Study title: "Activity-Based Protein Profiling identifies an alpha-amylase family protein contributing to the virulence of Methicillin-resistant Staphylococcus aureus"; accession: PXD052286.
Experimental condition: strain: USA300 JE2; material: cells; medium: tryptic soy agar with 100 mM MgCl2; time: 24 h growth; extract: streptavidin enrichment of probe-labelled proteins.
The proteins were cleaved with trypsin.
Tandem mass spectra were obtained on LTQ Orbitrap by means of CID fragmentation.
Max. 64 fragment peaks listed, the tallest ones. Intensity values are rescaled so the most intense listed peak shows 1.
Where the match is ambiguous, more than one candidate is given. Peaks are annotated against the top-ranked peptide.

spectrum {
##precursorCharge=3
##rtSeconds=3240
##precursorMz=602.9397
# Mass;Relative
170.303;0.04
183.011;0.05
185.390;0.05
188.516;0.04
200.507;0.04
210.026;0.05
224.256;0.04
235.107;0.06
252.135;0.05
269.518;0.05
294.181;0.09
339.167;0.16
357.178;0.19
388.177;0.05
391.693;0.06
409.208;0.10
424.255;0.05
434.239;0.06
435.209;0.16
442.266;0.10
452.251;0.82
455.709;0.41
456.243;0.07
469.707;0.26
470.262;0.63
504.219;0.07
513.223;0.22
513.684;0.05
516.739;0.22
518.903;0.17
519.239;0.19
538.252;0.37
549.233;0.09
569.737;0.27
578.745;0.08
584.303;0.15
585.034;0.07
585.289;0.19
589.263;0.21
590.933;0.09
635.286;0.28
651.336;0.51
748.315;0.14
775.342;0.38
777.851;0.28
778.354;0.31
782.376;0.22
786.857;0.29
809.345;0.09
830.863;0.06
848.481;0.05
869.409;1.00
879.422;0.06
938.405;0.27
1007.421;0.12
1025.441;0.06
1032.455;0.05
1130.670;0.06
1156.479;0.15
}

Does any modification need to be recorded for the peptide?
None.

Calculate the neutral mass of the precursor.
M = (m/z − 1.00728) × 3 = 1805.797 Da.

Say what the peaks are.
m/z 294.181: y2 +FK
m/z 409.208: y3 +D
m/z 538.252: y4 +E
m/z 651.336: y5 +I
m/z 782.376: y6 +M
m/z 391.693: y6++
m/z 869.409: y7 +S
m/z 435.209: y7++
m/z 516.739: y8++ +Y
m/z 786.857: y12++
m/z 235.107: b2 +FS
m/z 589.263: b5 +PEQ
m/z 775.342: b6 +W
m/z 938.405: b7 +Y
m/z 1025.441: b8 +S
m/z 1156.479: b9 +M
m/z 777.851: y12-H2O++
m/z 1007.421: b8-H2O
m/z 778.354: y12-H2O++ iso1

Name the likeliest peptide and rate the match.
1. FSPEQWYSMIEDFK | confident

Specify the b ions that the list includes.
b2, b5, b6, b7, b8 and b9.

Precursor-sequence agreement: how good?
m/z calculated: 602.9396. Resulting error: +0.1 ppm.